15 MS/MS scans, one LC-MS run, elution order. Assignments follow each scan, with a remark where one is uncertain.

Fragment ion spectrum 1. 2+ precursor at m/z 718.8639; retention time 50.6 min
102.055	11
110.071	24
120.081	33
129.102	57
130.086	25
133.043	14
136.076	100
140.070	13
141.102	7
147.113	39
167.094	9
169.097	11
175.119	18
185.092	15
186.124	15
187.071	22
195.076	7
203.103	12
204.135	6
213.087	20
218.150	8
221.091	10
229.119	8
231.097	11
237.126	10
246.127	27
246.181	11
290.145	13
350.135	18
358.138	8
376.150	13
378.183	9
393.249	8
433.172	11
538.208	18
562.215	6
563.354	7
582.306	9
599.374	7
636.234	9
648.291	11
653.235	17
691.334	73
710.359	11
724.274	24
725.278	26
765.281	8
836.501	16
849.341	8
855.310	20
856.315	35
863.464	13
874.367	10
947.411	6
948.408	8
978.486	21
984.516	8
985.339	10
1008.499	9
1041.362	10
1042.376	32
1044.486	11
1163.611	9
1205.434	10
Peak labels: 147.113: y1, 246.181: y2, 393.249: y3, 563.354: y5, 863.464: y9, 978.486: y10, 1163.611: y11, 582.306: y11^2+, 874.367: b8, 1044.486: b10, 129.102: y1-H2O, 130.086: y1-NH3, 133.043: a1, 246.127: a2, 120.081: Imm-F
Ranked matches:
1) C[Carbamidomethyl]LK[Carbamidomethyl]DGAGDVAFVK: fair

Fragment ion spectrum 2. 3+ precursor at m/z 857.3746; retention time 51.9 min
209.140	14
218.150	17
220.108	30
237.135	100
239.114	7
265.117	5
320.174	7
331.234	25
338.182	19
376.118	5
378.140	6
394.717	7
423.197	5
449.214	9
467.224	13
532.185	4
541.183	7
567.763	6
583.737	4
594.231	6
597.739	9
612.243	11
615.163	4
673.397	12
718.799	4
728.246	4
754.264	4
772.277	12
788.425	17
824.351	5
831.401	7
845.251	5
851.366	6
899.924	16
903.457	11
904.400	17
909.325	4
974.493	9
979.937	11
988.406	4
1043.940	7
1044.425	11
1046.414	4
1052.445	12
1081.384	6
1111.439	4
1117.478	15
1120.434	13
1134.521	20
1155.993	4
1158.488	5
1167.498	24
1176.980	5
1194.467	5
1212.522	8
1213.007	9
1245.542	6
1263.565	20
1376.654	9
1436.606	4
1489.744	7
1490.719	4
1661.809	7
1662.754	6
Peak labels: none made
Ranked matches: no reliable match

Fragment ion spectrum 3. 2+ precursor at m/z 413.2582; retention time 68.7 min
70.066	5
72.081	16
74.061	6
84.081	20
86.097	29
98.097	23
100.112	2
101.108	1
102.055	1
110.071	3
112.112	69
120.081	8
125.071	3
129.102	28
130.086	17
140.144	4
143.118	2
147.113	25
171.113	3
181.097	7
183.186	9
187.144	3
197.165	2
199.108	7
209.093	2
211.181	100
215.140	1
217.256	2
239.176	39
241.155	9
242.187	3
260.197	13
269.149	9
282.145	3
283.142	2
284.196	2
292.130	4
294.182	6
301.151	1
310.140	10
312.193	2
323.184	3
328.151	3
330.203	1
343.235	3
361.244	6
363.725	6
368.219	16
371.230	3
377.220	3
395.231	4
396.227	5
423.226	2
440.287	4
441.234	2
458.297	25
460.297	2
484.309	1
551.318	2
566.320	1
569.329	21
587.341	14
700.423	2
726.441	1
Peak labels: 147.113: y1, 260.197: y2, 361.244: y3, 458.297: y4, 587.341: y5, 700.423: y6, 239.176: b2, 368.219: b3, 566.320: b5, 129.102: y1-H2O, 130.086: y1-NH3, 242.187: y2-H2O, 343.235: y3-H2O, 440.287: y4-H2O, 569.329: y5-H2O, 98.097: a1, 211.181: a2, 171.113: internal PT-CO, 181.097: internal PT-H2O, 187.144: internal TL-CO, 199.108: internal PT, 215.140: internal TL, 294.182: internal PTL-H2O, 310.140: internal EPT-H2O, 312.193: internal PTL, 328.151: internal EPT, 441.234: internal LEPT, 70.066: Imm-P, 72.081: Imm-V, 74.061: Imm-T, 84.081: Imm-K-NH3, 86.097: Imm-L/I, 101.108: Imm-K, 102.055: Imm-E
Ranked matches:
1) [Delta:H(2)C(2)]-VLEPTLK: fair

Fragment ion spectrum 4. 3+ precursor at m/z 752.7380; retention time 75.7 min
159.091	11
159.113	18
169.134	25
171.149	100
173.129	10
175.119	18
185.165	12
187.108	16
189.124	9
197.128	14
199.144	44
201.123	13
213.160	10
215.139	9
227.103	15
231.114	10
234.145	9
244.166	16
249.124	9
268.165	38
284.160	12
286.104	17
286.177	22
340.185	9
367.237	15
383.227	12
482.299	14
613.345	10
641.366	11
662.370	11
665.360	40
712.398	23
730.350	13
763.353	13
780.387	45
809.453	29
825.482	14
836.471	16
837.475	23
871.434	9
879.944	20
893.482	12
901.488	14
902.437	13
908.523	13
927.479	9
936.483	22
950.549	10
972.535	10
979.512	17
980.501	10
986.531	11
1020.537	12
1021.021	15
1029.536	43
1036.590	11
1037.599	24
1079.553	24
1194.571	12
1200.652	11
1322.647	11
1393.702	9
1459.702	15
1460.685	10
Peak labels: 189.124: y1, 780.387: y6, 893.482: y7, 1079.553: y8, 1194.571: y9, 1322.647: y10, 1459.702: y11, 730.350: y11^2+, 879.944: y14^2+, 936.483: y15^2+, 1029.536: y17^2+, 199.144: b2, 286.177: b3, 763.353: y6-NH3, 871.434: y14-NH3^2+, 927.479: y15-H2O^2+, 1020.537: y17-H2O^2+, 1021.021: y17-NH3^2+, 268.165: b3-H2O, 367.237: b4-H2O, 171.149: a2, 159.113: internal VS-CO, 173.129: internal TV-CO, 185.165: internal VL-CO, 187.108: internal VS, 197.128: internal LT-H2O, 201.123: internal TV, 213.160: internal VL, 215.139: internal LT, 159.091: Imm-W
Ranked matches:
1) VVSVLTVVHQDWLNGKEYK[Acetyl]: fair
2) VVSVLTVVHQDWLNGK[Acetyl]EYK: speculative

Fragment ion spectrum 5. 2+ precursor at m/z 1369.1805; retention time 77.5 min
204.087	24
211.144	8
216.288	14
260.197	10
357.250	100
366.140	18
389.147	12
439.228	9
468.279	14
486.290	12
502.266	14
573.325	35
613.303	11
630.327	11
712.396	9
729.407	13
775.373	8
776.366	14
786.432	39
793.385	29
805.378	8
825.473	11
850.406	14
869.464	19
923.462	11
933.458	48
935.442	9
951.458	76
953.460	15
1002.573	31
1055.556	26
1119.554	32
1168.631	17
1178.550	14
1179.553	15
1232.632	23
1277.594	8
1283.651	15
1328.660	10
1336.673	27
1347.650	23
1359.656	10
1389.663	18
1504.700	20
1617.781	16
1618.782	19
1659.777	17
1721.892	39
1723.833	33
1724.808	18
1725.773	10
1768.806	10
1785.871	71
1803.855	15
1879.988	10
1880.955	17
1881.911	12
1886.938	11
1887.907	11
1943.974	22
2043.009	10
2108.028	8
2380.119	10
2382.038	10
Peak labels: 260.197: y2, 357.250: y3, 486.290: y4, 573.325: y5, 729.407: y7, 786.432: y8, 933.458: y9, 1119.554: y10, 1232.632: y11, 1347.650: y12, 1785.871: y16, 1886.938: y17, 1943.974: y18, 502.266: b4, 630.327: b5, 793.385: b6, 850.406: b7, 951.458: b8, 1389.663: b12, 1504.700: b13, 1617.781: b14, 1803.855: b15, 2380.119: b21, 468.279: y4-H2O, 712.396: y7-NH3, 869.464: y9-CH4SO, 1168.631: y11-CH4SO, 1283.651: y12-CH4SO, 935.442: y17-NH3^2+, 2043.009: y19-CH4SO, 613.303: b5-NH3, 775.373: b6-H2O, 776.366: b6-NH3, 923.462: a8, 1336.673: precursor-CH4SO^2+, 1359.656: precursor-H2O^2+, 211.144: internal PL, 389.147: internal MEQ, 439.228: internal PNNI, 1618.782: b14 isotope
Ranked matches:
1) KLMEQYGTPNNIDIWM[Oxidation]GGVSEPLK isolated at M+1: firm
Modifications: oxidation on M16
Elemental formula: C121H190N30O38S2
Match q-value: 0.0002

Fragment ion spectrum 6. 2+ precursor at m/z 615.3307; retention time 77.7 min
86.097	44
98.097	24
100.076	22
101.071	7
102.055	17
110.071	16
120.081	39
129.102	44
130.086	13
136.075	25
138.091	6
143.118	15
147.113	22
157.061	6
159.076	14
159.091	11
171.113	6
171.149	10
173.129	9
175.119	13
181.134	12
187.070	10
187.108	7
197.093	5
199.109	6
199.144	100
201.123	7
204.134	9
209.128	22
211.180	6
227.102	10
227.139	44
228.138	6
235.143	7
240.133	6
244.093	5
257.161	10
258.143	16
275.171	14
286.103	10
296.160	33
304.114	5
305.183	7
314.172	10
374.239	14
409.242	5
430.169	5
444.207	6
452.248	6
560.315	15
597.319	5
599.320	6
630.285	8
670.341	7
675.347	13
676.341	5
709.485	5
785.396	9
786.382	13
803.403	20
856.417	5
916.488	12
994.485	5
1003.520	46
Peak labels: 147.113: y1, 275.171: y2, 374.239: y3, 560.315: y4, 675.347: y5, 803.403: y6, 916.488: y7, 1003.520: y8, 227.139: b2, 314.172: b3, 670.341: b6, 856.417: b7, 129.102: y1-H2O, 130.086: y1-NH3, 257.161: y2-H2O, 258.143: y2-NH3, 785.396: y6-H2O, 786.382: y6-NH3, 209.128: b2-H2O, 296.160: b3-H2O, 409.242: b4-H2O, 98.097: a1, 199.144: a2, 173.129: internal SI-CO, 201.123: internal SI, 244.093: internal QD, 430.169: internal QDW, 444.207: internal SIQD, 86.097: Imm-L/I, 101.071: Imm-Q, 159.091: Imm-W
Ranked matches:
1) [Delta:H(2)C(2)]-VTSIQDWVQK: good
Modifications: an acetaldehyde adduct on the N-terminus
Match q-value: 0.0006

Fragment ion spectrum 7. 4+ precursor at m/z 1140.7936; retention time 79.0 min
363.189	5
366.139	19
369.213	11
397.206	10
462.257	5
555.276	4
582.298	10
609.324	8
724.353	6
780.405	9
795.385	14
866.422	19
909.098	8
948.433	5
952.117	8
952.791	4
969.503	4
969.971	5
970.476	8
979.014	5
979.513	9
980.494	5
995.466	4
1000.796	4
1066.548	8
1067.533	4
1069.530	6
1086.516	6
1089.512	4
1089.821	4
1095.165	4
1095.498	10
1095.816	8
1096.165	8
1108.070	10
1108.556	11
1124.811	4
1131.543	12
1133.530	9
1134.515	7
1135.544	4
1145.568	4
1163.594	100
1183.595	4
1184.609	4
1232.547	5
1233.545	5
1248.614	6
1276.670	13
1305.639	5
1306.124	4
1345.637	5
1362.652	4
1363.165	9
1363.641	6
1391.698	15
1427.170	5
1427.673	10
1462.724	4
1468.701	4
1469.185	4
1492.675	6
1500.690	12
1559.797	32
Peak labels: none made
Ranked matches: unidentified

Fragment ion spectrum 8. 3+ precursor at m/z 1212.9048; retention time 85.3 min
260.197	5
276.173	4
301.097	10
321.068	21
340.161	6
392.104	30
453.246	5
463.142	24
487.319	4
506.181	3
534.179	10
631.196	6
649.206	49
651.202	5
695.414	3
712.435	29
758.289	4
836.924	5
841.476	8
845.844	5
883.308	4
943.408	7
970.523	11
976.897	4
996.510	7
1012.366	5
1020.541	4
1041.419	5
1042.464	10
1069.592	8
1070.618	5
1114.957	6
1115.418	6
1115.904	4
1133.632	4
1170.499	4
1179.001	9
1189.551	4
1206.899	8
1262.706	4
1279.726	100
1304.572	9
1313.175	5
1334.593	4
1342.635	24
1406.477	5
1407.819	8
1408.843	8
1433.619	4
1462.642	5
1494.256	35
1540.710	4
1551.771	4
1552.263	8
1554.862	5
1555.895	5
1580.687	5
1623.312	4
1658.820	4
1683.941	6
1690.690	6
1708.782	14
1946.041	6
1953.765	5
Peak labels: 260.197: y2, 487.319: y4, 712.435: y6, 841.476: y7, 970.523: y8, 1069.592: y9, 1279.726: y11, 1407.819: y12, 1554.862: y13, 1683.941: y14, 1946.041: y16, 1313.175: y21^2+, 1552.263: y25^2+, 1623.312: y27^2+, 1658.820: y28^2+, 321.068: b2, 392.104: b3, 463.142: b4, 534.179: b5, 649.206: b6, 883.308: b8, 1012.366: b9, 1406.477: b12, 1953.765: b16, 1115.418: b18^2+, 695.414: y6-NH3, 1262.706: y11-NH3, 631.196: b6-H2O, 1170.499: b19-H2O^2+, 506.181: a5, 1206.899: precursor-H2O^3+, 276.173: internal FK, 340.161: internal PQN, 453.246: internal PQNL, 758.289: internal PHEC[Carbamidomethyl]YA
Ranked matches:
1) C[Carbamidomethyl]C[Carbamidomethyl]AAADPHEC[Carbamidomethyl]YAK[Carboxymethyl]VFDEFKPLVEEPQNLIK: fair

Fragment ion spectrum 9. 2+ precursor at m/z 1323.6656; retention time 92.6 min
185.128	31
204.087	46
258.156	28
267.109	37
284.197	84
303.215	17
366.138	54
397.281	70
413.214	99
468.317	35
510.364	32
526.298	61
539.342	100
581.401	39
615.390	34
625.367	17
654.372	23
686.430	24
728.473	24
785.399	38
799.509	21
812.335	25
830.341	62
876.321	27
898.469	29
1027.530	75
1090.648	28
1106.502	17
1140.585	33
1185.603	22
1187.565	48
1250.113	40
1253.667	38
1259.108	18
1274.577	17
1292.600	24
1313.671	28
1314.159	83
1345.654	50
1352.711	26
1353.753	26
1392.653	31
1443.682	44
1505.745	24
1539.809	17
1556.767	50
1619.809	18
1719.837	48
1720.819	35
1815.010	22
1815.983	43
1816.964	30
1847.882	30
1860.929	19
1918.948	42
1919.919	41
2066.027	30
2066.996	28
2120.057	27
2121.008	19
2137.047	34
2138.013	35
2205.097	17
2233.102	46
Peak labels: 413.214: y3, 526.298: y4, 625.367: y5, 785.399: y6, 898.469: y7, 2121.008: b17
Ranked matches:
1) [Delta:H(2)C(2)]-M[Oxidation]PC[Carbamidomethyl]TEDYLSLILNRLC[Carbamidomethyl]VLHEK: speculative

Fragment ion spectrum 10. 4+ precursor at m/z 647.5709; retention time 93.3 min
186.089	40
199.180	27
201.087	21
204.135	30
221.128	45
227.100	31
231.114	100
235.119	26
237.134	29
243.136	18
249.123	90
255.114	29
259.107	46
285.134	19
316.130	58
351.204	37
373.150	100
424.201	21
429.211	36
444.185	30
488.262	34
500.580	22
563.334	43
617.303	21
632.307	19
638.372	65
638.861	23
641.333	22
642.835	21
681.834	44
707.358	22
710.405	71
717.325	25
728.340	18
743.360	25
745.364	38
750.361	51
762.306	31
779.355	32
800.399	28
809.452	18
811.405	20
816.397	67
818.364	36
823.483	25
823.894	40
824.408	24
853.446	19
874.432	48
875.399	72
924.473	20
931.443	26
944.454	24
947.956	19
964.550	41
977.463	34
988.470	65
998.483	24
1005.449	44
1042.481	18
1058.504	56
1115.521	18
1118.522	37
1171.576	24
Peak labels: 204.135: y2, 351.204: y3, 488.262: y4, 617.303: y5, 745.364: y6, 249.123: y6^3+, 816.397: y7, 944.454: y8, 1058.504: y9, 1171.576: y10, 642.835: y11^2+, 707.358: y12^2+, 800.399: y13^2+, 762.306: b7, 875.399: b8, 988.470: b9, 728.340: y6-NH3, 373.150: b7-NH3^2+, 977.463: b17-NH3^2+, 429.211: internal IWE
Ranked matches:
1) SMGGK[Carbamidomethyl]EDLIWELLNQAQEHFGK: speculative
2) [Carbamidomethyl]-SMGGKEDLIWELLNQAQEHFGK: speculative
3) SMGGKE[Carbamidomethyl]DLIWELLNQAQEHFGK: speculative
4) SMGGKED[Carbamidomethyl]LIWELLNQAQEHFGK: speculative

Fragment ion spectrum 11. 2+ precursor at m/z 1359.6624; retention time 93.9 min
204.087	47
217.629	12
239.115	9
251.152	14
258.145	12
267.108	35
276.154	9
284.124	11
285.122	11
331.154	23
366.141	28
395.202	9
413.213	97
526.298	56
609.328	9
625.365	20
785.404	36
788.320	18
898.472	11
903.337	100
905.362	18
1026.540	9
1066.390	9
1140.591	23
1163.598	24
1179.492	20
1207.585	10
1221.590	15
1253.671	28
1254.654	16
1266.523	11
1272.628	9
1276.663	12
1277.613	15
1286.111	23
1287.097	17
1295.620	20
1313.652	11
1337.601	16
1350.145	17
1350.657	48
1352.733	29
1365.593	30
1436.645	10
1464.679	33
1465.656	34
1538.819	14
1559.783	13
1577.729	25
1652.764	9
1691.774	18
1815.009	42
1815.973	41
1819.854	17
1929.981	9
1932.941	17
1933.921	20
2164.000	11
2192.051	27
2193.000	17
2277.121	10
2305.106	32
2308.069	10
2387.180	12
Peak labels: 276.154: y2, 413.213: y3, 526.298: y4, 625.365: y5, 785.404: y6, 898.472: y7, 1026.540: y8, 1140.591: y9, 1253.671: y10, 1352.733: y11, 1538.819: y13, 1815.009: y15, 1929.981: y16, 2387.180: y20, 1465.656: b12, 1933.921: b16, 2193.000: b18, 258.145: y2-H2O, 395.202: y3-H2O, 1277.613: b21-H2O^2+, 1350.657: precursor-H2O^2+
Ranked matches:
1) [Formyl]-RM[Oxidation]PC[Carbamidomethyl]AEDYLSVVLNQLC[Carbamidomethyl]VLHEK: good
Modifications: formylation on the N-terminus, oxidation on M2, carbamidomethylation on C4 and carbamidomethylation on C17
Elemental formula: C116H188N32O37S3
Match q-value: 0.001

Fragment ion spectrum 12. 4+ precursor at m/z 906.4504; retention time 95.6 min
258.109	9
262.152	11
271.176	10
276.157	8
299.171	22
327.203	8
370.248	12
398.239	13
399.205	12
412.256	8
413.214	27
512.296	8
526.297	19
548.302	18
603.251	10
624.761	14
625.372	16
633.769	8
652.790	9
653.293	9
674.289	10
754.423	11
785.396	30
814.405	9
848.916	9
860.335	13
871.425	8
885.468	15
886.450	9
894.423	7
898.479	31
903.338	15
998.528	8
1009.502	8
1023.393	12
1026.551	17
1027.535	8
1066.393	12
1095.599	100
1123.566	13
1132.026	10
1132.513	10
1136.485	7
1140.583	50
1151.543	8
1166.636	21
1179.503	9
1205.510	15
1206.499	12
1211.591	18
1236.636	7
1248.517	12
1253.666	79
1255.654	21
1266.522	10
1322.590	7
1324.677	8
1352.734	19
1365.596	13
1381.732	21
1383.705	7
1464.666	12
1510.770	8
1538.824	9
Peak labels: 262.152: y2, 399.205: y3, 512.296: y4, 625.372: y5, 754.423: y6, 885.468: y7, 998.528: y8, 1095.599: y9, 548.302: y9^2+, 1166.636: y10, 1253.666: y11, 1381.732: y13, 1510.770: y14, 848.916: y16^2+, 299.171: b4, 398.239: b5, 871.425: b17^2+, 1236.636: y11-NH3, 271.176: a4, 258.109: internal AAD
Ranked matches:
1) VAAGVLC[Carbamidomethyl]ELAQDKEAADAIDAEGASAPLMELLHSR isolated at M+1: tentative
2) VAAGVLC[Carbamidomethyl]ELAQ[Deamidated]DKEAADAIDAEGASAPLMELLHSR: speculative

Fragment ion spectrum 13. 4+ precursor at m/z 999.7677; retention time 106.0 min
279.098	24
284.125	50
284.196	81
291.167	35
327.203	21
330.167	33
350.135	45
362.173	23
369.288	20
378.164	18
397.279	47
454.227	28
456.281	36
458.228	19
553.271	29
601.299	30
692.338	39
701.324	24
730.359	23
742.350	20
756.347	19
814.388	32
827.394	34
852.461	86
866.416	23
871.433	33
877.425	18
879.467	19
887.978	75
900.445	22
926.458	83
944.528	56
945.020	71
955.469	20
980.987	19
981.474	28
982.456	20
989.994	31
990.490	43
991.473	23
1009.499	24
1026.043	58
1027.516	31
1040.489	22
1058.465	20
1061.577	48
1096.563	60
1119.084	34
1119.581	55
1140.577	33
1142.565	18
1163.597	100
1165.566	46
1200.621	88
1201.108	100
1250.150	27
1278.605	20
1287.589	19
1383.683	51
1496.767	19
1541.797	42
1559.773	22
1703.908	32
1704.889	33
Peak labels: none made
Ranked matches: no confident match

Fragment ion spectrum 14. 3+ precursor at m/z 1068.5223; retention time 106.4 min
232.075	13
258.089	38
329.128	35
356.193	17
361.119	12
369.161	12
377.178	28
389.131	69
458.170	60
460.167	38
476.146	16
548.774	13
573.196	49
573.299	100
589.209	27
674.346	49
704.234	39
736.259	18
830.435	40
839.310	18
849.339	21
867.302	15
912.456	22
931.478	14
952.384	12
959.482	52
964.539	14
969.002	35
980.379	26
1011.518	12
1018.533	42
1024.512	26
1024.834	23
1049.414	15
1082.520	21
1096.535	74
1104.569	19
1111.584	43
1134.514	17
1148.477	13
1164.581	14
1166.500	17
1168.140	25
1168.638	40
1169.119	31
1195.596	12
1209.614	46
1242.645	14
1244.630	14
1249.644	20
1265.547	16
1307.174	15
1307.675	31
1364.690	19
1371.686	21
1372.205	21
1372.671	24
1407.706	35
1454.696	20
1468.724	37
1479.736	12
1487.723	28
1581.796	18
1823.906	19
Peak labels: 377.178: y3, 573.299: y5, 674.346: y6, 931.478: y8, 1169.119: y20^2+, 1024.834: y26^3+, 389.131: b3, 460.167: b4, 589.209: b5, 704.234: b6, 867.302: b7, 980.379: b8, 1166.500: b10, 1265.547: b11, 1479.736: y25-NH3^2+, 1049.414: b9-H2O, 1148.477: b10-H2O, 839.310: a7, 952.384: a8, 329.128: internal PC[Carbamidomethyl]A, 356.193: internal LNQ, 361.119: internal C[Carbamidomethyl]AE, 458.170: internal PC[Carbamidomethyl]AE, 476.146: internal C[Carbamidomethyl]AED, 573.196: internal PC[Carbamidomethyl]AED, 736.259: internal PC[Carbamidomethyl]AEDY
Ranked matches:
1) MPC[Carbamidomethyl]AEDYLSVVLNQLC[Propionamide]VLH[Oxidation]EKTPVSDR: tentative

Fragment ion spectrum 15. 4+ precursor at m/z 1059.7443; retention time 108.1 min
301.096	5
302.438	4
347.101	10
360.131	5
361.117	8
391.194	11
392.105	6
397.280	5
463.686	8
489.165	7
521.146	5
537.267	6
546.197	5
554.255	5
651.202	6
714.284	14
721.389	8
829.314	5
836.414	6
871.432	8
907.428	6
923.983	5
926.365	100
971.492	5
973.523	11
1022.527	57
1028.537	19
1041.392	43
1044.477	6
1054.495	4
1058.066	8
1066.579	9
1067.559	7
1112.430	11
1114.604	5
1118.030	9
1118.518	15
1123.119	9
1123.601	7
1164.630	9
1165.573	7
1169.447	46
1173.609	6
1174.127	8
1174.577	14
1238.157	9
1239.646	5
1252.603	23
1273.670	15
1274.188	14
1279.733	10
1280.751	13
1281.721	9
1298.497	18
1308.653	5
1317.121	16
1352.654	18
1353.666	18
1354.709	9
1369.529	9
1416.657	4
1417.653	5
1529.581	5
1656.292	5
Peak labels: 391.194: y3, 554.255: y4, 714.284: y5, 829.314: y6, 926.365: y7, 463.686: y7^2+, 1041.392: y8, 1112.430: y9, 1169.447: y10, 1298.497: y11, 1369.529: y12, 1274.188: b23^2+, 1058.066: b19-H2O^2+, 361.117: internal EAC[Carbamidomethyl], 392.105: internal AC[Carbamidomethyl]C[Carbamidomethyl], 521.146: internal EAC[Carbamidomethyl]C[Carbamidomethyl], 651.202: internal PDC[Carbamidomethyl]YD
Ranked matches:
1) KFPSGTFEQVSQLVK[Trimethyl]EVVSLTEAC[Carbamidomethyl]C[Carbamidomethyl]AEGADPDC[Carbamidomethyl]YDTR: speculative
2) K[Trimethyl]FPSGTFEQVSQLVKEVVSLTEAC[Carbamidomethyl]C[Carbamidomethyl]AEGADPDC[Carbamidomethyl]YDTR: speculative

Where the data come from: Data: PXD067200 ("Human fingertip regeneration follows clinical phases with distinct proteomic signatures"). In terms of species, the sample is from Homo sapiens. Sample conditions: material: wound fluid; clinical group: fingertip amputation wound; treatment: silicone finger cap. Digestion enzyme: trypsin. The spectra were recorded on Q Exactive HF.